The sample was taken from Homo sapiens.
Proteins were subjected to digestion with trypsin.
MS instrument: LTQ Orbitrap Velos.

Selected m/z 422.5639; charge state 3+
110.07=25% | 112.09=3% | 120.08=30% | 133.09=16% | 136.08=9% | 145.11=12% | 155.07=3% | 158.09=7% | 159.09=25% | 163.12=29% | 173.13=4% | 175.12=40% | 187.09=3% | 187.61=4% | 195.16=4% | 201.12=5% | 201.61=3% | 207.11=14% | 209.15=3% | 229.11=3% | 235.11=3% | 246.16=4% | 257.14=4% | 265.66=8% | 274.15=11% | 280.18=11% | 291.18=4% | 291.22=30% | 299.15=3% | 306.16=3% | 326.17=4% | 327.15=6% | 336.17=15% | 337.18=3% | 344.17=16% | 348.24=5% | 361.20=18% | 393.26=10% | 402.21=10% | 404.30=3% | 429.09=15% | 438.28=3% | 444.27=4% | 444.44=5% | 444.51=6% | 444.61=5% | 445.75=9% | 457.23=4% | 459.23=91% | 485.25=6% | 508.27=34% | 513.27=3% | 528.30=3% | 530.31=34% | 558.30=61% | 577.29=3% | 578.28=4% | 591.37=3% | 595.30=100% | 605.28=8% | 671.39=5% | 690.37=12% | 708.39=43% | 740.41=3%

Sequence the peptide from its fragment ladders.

With a charge of 3+, the precursor at m/z 422.5639 amounts to 1264.670 Da as a neutral molecule.

For the y series, read from the C-terminus and start from water plus a proton (19.018):
y1 175.12: +156.10 = R
y2 361.20: +186.08 = W
y3 508.27: +147.07 = F
y4 595.30: +87.03 = S
y5 708.39: +113.09 = L/I
Step from the last y ion to MH+: 557.29 = a gap (residues unknown)

Series: b; read from: N-terminus; start: a proton (1.007):
b1 274.15: +273.14 = E with the terminal +144.10
b2 402.21: +128.06 = Q
b3 459.23: +57.02 = G
b4 558.30: +99.07 = V
b5 671.39: +113.09 = L/I

We match the spectrum to [iTRAQ4plex]-EQGVLSFWR, calculated mass 1264.669 Da. The mass differences alone cannot distinguish L from I.

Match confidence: firm, 99%
Labelled peaks:
112.09	R-NH3 immonium
120.08	F immonium
145.11	whole tag
158.09	y1-NH3
159.09	W immonium
173.13	int LS-CO
175.12	y1
201.12	int LS
207.11	int SF-CO
235.11	int SF
246.16	a1
274.15	b1
344.17	y2-NH3
361.20	y2
402.21	b2
459.23	b3
508.27	y3
530.31	a4
558.30	b4
577.29	y4-H2O
578.28	y4-NH3
595.30	y4
671.39	b5
690.37	y5-H2O
708.39	y5
740.41	b6-H2O